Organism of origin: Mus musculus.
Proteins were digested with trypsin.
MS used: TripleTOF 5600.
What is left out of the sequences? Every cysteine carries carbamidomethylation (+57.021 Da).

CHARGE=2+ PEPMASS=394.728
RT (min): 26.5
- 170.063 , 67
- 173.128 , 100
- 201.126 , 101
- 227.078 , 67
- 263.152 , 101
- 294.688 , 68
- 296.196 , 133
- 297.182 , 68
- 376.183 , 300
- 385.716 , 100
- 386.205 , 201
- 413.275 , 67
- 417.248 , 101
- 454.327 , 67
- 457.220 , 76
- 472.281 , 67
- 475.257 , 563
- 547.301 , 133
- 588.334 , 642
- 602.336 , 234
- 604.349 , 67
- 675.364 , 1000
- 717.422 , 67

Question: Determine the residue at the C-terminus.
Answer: Residue: lysine (K).

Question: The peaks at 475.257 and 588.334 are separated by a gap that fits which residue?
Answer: The residue mass of leucine or isoleucine (L/I) is 113.084, which matches the gap of 113.077.

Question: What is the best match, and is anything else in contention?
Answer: LSIVGDGK
Estimated confidence: 99%
Lower-ranked matches: none close

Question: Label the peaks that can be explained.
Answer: 173.128 [a2], 201.126 [b2], 296.196 [b3-H2O], 376.183 [y4], 413.275 [b4], 475.257 [y5], 588.334 [y6], 675.364 [y7]

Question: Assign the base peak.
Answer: The peak at m/z 675.364 is the ion y7, which here means the last 7 residues (SIVGDGK), charge 1+.